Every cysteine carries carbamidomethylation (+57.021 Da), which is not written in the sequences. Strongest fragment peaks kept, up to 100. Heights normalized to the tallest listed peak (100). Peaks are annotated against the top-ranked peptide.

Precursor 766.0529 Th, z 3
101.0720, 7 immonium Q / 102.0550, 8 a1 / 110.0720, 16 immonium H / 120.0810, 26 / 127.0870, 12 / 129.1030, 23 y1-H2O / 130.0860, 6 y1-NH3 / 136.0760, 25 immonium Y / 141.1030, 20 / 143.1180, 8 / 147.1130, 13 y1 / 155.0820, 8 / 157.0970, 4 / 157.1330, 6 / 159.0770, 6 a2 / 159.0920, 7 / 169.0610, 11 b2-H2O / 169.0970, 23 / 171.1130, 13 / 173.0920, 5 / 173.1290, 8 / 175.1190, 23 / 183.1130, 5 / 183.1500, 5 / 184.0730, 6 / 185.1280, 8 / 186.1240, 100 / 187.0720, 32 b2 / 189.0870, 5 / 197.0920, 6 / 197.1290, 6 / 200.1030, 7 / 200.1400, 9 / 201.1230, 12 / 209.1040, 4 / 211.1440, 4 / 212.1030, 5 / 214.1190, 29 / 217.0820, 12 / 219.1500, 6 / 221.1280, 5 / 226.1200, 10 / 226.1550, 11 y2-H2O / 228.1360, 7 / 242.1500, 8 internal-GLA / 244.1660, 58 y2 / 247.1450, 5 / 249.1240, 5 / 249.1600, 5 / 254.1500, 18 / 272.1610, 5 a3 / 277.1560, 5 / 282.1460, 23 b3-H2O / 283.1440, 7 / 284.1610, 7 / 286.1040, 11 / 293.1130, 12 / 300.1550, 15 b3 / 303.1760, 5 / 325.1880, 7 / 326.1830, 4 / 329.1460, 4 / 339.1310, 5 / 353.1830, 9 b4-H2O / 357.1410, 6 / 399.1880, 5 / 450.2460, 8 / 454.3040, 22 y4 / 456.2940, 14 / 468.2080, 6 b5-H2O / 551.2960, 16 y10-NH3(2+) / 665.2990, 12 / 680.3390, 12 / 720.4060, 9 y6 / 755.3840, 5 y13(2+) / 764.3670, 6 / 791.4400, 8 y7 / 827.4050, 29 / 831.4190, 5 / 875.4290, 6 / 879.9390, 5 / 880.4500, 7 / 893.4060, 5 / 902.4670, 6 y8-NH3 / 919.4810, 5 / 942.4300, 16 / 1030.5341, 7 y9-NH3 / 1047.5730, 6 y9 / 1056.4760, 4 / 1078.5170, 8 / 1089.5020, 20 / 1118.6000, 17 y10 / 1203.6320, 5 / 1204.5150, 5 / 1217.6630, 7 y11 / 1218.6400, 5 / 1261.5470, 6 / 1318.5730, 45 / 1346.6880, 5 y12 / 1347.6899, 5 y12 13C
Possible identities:
1. EGLADTSLYEVAQQAHEPLPK | 99%
Mods: none; Theoretical neutral mass: 2295.1383 Da; Precursor error: -0.6 ppm; Explained intensity: 34%; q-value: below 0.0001; Protein's organism: Neurospora crassa; Neutral mass: 2295.137 Da; Residues the ladder does not order: E1-G2, A4-L8, H16-E17, P18-L19

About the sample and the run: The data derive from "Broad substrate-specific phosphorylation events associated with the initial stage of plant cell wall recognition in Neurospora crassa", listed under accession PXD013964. Sample from Neurospora crassa. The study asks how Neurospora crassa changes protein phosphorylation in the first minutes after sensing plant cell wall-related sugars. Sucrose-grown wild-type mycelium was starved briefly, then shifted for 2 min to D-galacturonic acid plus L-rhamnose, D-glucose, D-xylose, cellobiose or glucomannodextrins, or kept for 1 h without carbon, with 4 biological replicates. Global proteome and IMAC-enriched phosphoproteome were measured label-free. The sample: strain: FGSC 2489; genotype: wild type; medium: Vogel's salts, pre-grown on 2% sucrose; treatment: D-galacturonic acid + L-rhamnose; dose: 1 mM each; time: 2 minute. Proteins were digested with trypsin. Acquisition instrument: Q Exactive.